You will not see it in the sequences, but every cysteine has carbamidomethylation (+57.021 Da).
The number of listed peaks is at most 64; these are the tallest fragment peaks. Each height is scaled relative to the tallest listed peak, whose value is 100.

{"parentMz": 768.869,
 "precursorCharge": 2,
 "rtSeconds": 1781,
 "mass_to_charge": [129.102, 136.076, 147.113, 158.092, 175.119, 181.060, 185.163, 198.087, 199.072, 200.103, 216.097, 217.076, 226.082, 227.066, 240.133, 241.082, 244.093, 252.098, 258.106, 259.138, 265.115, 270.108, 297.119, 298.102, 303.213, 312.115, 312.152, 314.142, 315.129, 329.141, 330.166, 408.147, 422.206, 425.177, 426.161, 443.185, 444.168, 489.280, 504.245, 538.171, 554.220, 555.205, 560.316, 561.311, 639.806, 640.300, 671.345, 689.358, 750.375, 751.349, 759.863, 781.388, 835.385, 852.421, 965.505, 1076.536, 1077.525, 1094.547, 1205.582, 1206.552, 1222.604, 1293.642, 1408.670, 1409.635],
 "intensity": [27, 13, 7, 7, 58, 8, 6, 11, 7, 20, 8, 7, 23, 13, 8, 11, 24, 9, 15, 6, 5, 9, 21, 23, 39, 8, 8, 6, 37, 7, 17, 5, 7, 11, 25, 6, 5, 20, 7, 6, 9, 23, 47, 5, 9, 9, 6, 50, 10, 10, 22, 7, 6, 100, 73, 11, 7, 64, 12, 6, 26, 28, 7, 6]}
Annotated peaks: y1+ (175.119), y2+ (303.213), y4+ (489.280), y5+ (560.316), y6+ (689.358), y7+ (852.421), y8+ (965.505), y9+ (1094.547), y10+ (1222.604), y11+ (1293.642), y12+ (1408.670), b2+ (244.093), b3+ (315.129), b4+ (443.185), y1-NH3+ (158.092), y6-H2O+ (671.345), y9-H2O+ (1076.536), y9-NH3+ (1077.525), y10-NH3+ (1205.582), b2-H2O+ (226.082), b2-NH3+ (227.066), b3-H2O+ (297.119), b3-NH3+ (298.102), b4-H2O+ (425.177), b4-NH3+ (426.161), b5-H2O+ (554.220), b5-NH3+ (555.205), a2+ (216.097), precursor-H2O++ (759.863), internal AQ (200.103), imm Y (136.076)
Match: QDAQELYEAGEKR (confidence 0.99)
Modified residues: none
Molecular formula: C64H101N19O25
Theoretical neutral mass: 1535.7216 Da
Intensity explained: 75%
Taxon: Mus musculus
Measured neutral mass: 1535.723 Da

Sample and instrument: The origin of the sample is Mus musculus. Experimental condition: material: prostate; treatment: untreated; time: 8 weeks. The protease here was trypsin. Peptides were fragmented with HCD and the spectra were recorded on Q Exactive.